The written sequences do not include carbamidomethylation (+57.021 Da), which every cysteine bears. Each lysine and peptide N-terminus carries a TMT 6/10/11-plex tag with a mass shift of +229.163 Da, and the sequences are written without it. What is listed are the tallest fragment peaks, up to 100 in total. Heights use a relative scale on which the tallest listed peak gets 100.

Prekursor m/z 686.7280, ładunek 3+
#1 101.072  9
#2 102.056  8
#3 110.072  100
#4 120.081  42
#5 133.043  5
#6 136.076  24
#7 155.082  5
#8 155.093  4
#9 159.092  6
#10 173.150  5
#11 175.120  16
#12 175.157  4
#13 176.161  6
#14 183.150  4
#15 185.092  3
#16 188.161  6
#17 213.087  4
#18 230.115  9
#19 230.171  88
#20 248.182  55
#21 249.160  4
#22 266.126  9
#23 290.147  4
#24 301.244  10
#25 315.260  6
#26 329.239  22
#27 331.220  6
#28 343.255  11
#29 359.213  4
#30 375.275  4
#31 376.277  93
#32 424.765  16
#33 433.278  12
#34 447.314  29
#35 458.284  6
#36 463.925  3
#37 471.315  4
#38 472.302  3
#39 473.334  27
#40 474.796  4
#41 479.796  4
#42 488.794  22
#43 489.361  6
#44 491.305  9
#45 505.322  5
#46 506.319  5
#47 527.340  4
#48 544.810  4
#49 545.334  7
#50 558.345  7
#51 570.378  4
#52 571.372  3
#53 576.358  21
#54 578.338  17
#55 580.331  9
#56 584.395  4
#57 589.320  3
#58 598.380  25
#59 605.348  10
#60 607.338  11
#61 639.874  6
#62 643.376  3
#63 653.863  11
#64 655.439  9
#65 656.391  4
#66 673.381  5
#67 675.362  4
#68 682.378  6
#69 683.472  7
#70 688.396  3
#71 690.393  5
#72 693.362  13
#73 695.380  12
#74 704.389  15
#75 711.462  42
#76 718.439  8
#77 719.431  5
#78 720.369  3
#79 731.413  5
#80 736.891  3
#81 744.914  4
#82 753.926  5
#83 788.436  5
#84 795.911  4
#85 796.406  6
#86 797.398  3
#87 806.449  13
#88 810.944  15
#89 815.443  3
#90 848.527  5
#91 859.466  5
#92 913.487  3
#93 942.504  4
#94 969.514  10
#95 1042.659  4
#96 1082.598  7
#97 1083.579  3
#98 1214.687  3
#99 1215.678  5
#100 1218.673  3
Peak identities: y1 +K 376.277, y2 +N[+0.9840] 491.305, y3 +S 578.338, y4 +D 693.362, y5 +L 806.449, y6 +Y 969.514, y7 +L 1082.598, b1 +V 329.239, b3 +PT 527.340, b4 +A 598.380, b5 +I 711.462, b6 +H 848.527, b6^2 424.765, b7^2 +Q 488.794, b8^2 +L 545.334, y5-H2O 788.436, a1 301.244, a5 683.472, imm(Q) 101.072, imm(H) 110.072, imm(Y) 136.076, tag ion 230.171
First choice: VPTAIHQLYLDSN[+0.9840]K (very high, 99%)
Mods: deamidation on N13 | Elemental formula: C88[13C]8H154N20[15N]2O27 | Monoisotopic mass: 2057.1563 Da | Cleavages seen: 12 of 13 | Source protein: Prolargin (PRELP, P51888) | Residues the ladder does not order: P2-T3

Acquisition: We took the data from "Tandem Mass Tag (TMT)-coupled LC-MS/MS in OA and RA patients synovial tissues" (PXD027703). The origin of the sample is Homo sapiens. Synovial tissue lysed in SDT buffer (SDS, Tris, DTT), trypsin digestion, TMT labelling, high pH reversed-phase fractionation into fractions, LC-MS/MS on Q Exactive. Sample details: run type: fraction series; material: synovial tissue; mixed groups: rheumatoid arthritis pools and osteoarthritis pools; extract: high pH reversed-phase peptide fraction. The digest was prepared with trypsin. For these measurements the instrument was Q Exactive and fragmentation was done by HCD.